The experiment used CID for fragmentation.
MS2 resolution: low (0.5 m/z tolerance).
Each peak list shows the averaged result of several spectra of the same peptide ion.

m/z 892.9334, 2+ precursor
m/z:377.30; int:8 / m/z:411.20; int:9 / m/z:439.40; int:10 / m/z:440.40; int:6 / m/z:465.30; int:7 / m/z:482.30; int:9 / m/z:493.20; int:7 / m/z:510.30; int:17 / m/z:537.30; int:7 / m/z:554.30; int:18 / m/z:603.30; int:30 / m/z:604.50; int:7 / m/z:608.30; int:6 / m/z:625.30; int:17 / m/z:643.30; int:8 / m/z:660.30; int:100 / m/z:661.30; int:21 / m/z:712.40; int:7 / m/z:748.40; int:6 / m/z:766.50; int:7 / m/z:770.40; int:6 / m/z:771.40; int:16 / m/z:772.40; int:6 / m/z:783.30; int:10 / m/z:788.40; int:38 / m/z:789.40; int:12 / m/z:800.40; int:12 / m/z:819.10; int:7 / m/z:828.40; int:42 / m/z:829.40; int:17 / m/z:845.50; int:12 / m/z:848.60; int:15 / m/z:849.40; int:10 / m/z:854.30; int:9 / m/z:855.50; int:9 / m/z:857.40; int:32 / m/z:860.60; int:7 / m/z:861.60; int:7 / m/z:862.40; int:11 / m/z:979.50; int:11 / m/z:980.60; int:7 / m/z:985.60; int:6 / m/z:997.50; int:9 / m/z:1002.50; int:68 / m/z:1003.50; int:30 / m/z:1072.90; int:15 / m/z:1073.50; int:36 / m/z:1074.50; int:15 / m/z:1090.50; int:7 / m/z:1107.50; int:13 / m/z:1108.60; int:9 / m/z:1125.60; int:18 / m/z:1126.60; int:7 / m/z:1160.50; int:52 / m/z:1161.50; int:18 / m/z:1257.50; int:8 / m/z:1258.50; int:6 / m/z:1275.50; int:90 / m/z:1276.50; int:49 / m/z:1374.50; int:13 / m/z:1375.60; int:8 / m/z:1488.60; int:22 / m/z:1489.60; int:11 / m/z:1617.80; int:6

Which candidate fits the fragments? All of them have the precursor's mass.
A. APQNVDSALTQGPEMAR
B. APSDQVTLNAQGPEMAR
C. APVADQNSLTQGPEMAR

A, i.e. APQNVDSALTQGPEMAR. Matched b and y fragment ions: 19 for A, 7 for B and 9 for C.

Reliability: very high
Explained peaks:
- 377.30: y3
- 603.30: y5
- 660.30: y6
- 788.40: y7
- 1002.50: y9
- 1073.50: y10
- 537.30: y10++
- 1160.50: y11
- 1275.50: y12
- 1488.60: y14
- 857.40: y16++
- 411.20: b4
- 510.30: b5
- 625.30: b6
- 712.40: b7
- 783.30: b8
- 997.50: b10
- 1125.60: b11
- 643.30: y6-NH3
- 770.40: y7-H2O
- 771.40: y7-NH3
- 985.60: y9-NH3
- 1257.50: y12-H2O
- 848.60: y16-H2O++
- 493.20: b5-NH3
- 608.30: b6-NH3
- 979.50: b10-H2O
- 1107.50: b11-H2O
- 482.30: a5
- 661.30: y6 M+1
- 772.40: y7-NH3 M+1
- 789.40: y7 M+1
- 1003.50: y9 M+1
- 1074.50: y10 M+1
- 1108.60: b11-H2O M+1
- 1126.60: b11 M+1
- 1161.50: y11 M+1
- 1276.50: y12 M+1
- 1489.60: y14 M+1